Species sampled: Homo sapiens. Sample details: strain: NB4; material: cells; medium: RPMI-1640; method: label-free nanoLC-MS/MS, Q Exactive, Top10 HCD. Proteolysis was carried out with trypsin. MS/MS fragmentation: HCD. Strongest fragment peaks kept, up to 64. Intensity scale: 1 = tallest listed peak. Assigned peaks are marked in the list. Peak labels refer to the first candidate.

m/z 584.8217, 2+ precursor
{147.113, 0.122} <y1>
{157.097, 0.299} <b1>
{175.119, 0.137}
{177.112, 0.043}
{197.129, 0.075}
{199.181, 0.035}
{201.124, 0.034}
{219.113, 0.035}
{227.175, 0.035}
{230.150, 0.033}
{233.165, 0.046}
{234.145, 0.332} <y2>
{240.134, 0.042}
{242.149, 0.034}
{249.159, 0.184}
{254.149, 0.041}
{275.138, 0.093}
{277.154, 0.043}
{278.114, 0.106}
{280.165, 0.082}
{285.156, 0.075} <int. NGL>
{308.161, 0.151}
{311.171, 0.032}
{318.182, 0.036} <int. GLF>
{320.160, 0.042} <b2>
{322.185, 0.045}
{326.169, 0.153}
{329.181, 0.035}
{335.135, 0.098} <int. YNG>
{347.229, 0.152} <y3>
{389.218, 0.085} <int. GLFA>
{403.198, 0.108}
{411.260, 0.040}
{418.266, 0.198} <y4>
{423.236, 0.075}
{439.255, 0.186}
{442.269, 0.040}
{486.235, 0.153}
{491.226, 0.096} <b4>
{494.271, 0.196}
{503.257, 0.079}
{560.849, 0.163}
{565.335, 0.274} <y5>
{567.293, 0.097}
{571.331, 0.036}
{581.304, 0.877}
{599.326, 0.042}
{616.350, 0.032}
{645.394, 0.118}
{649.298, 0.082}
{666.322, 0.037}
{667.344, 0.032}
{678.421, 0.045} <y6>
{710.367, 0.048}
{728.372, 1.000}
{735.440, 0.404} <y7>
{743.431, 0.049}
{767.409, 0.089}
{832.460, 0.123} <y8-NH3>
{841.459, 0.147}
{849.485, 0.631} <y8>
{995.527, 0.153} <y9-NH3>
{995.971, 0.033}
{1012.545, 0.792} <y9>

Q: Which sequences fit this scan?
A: [Carbamyl]-IYNGLFAISK - almost certain, 99%

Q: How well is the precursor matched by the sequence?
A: Theoretical m/z = 584.8217, thus error = 0.0 ppm.

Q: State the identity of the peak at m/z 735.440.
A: m/z 735.440 is y7: the last 7 residues (GLFAISK), charge 1+.

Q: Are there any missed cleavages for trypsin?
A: No site was missed.

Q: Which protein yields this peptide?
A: Kinesin-like protein KIF14 (KIF14, Q15058), residues 1274 to 1283.